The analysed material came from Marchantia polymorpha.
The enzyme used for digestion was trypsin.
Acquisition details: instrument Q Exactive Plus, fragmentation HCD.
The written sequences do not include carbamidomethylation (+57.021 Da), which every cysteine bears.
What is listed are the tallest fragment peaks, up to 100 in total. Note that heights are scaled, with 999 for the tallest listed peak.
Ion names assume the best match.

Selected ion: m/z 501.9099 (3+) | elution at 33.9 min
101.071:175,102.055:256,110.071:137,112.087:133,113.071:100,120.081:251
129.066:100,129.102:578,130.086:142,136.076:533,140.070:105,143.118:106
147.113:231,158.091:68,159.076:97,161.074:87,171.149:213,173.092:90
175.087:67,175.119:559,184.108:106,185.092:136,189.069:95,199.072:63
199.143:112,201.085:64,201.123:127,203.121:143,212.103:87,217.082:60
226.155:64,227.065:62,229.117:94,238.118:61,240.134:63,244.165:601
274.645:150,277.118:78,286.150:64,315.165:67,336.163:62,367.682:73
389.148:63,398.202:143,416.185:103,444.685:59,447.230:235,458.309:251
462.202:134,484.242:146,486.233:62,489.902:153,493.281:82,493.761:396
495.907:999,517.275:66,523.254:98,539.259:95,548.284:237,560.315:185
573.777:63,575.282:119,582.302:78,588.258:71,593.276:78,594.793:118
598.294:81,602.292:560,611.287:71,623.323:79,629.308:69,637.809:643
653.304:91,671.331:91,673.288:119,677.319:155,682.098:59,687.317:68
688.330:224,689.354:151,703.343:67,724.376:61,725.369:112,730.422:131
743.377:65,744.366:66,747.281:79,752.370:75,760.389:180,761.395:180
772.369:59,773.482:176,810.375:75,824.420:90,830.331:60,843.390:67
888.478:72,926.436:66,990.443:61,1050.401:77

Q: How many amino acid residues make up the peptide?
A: Residue count: 13.

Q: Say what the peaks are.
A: 175.119 [y1 +R], 548.284 [y4 +PFE], 274.645 [y4(2+)], 677.319 [y5 +E], 523.254 [y8(2+) +RPD], 573.777 [y9(2+) +T], 602.292 [y10(2+) +G], 637.809 [y11(2+) +A], 688.330 [y12(2+) +T], 158.091 [y1-17], 286.150 [y2-18], 593.276 [y10-18(2+)], 629.308 [y11-17(2+)], 212.103 [b2-18], 598.294 [b6-17], 810.375 [b8-17], 101.071 [a1], 495.907 [p-18(3+)], 102.055 [E immonium], 112.087 [R-17 immonium], 120.081 [F immonium]

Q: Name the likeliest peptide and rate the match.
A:
#1 QTAGTRPDEPFER (confidence 0.99)

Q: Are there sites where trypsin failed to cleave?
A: There are none.

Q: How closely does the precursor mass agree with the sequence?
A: Calculation gives m/z 501.9111, hence an error of -2.3 ppm.

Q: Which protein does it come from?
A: Anaphase-promoting complex subunit 4 WD40 domain-containing protein (Mp_3g04900, A0AAF6AXI4), residues 260 to 272 (not unique: other genes encoding it, 1).